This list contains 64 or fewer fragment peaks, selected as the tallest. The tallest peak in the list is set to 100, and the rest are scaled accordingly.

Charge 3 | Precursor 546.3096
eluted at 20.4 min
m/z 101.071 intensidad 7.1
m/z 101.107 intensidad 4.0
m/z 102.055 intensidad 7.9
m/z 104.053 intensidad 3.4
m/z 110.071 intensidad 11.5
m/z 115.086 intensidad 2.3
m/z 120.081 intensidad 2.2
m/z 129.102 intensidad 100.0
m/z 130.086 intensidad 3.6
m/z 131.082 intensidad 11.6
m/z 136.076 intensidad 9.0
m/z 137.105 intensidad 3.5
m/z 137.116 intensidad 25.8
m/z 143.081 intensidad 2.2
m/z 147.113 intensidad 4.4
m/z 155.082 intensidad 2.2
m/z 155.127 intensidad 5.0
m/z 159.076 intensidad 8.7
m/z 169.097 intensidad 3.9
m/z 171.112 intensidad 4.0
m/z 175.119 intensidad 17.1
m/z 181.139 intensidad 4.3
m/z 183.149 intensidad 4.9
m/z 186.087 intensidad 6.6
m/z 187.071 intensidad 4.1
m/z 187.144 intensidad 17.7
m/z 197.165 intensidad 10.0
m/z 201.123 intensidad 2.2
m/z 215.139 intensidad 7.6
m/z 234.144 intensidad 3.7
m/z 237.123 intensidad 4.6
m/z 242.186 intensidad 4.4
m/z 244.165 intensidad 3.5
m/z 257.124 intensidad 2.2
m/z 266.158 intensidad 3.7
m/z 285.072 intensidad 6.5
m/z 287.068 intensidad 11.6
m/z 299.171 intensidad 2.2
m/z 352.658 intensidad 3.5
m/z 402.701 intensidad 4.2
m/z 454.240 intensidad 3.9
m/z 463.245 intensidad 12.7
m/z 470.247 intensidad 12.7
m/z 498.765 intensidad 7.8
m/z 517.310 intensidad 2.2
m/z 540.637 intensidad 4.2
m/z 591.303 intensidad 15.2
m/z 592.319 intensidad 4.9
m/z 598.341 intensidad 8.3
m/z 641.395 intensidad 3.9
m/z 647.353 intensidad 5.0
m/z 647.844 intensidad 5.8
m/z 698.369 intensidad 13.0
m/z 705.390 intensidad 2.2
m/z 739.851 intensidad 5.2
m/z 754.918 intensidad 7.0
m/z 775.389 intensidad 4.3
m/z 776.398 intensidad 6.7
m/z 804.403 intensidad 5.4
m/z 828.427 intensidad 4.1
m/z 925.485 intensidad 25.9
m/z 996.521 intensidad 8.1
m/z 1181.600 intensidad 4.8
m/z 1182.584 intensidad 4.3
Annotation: 175.119 -> y1 +R, 470.247 -> y4 +GHT, 598.341 -> y5 +K, 828.427 -> y7 +TE, 925.485 -> y8 +P, 463.245 -> y8++, 996.521 -> y9 +A, 498.765 -> y9++, 1181.600 -> y11 +GQ, 591.303 -> y11++, 647.844 -> y12++ +I, 698.369 -> y13++ +T, 754.918 -> y14++ +I, 242.186 -> b2 +KI, 641.395 -> b6, 454.240 -> y8-H2O++, 101.107 -> a1, 540.637 -> prec-NH3+++, 257.124 -> int. GQA, 299.171 -> int. IGQ, 101.071 -> imm(Q), 102.055 -> imm(E), 110.071 -> imm(H)
Peptide call: KITIGQAPTEKGHTR - near certain, 99%
PTMs: none | Molecular formula: C70H121N23O22 | Calculated monoisotopic mass: 1635.9057 Da | Precursor error: +0.8 ppm | Bonds covered: 10 of 14 | Species: Homo sapiens

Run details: Sample origin: Homo sapiens. Conditions of this sample: strain: MCF-7; material: cell lysate; method: SILAC, Q Exactive; silac pair: MCF-7 vs MCF-7 control. The proteins were cleaved with trypsin. Ion dissociation was performed by HCD.